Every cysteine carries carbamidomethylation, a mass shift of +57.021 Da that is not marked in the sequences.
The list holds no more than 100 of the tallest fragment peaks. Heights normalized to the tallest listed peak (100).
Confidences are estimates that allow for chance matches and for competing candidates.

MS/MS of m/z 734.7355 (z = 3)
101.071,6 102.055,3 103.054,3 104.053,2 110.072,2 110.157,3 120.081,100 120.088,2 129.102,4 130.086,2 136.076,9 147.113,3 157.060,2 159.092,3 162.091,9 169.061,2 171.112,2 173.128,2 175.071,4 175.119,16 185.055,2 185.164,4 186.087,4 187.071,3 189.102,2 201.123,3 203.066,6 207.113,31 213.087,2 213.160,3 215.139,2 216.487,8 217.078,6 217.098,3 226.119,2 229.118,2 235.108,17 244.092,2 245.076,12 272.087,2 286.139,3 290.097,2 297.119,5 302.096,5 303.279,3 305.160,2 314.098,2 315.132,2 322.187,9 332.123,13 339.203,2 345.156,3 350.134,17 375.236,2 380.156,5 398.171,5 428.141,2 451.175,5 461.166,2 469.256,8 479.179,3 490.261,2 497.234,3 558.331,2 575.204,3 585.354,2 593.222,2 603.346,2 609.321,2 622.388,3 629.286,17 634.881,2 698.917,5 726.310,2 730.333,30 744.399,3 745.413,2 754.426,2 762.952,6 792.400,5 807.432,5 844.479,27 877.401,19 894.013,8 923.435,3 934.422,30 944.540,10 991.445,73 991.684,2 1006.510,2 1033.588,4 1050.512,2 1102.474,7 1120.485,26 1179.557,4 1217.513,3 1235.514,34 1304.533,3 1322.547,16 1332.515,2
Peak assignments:
ion	m/z
y1	175.119
y10++	585.354
y12++	698.917
y13++	762.952
y14++	844.479
y15++	894.013
y16++	944.540
b2	187.071
b3	315.132
b8	934.422
y13-NH3++	754.426
b2-H2O	169.061
b3-H2O	297.119
b4-H2O	398.171
b5-H2O	497.234
a1	102.055
immonium Q	101.071
immonium Y	136.076
First choice: EGQTVYQQVLSLERPSVLR, 99%
Calculated monoisotopic mass: 2201.1804 Da
Precursor mass error: +1.9 ppm
From protein: Non-lysosomal glucosylceramidase (GBA2, Q9HCG7)
Location: 197-215
Measured neutral mass: 2201.185 Da
Stretches of unproven order: E1-G2, L10-L18
Probable co-eluting peptide: FSDEGGFTCFFR, charge 2, m/z 735.31; its peaks: b2 235.108, y2 322.187, b3 350.134, y3 469.256, b4 479.179, b6 593.222, y4 629.286, y5 730.333, y6 877.401, y8 991.445, y9 1120.485, y10 1235.514, y11 1322.547

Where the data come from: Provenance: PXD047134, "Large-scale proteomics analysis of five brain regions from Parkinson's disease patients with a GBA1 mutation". organism=Homo sapiens. Experimental condition: material: brain tissue; clinical group: idiopathic Parkinson's disease. Enzyme used for proteolysis: trypsin. Fragmentation by HCD; spectra measured on Q Exactive HF.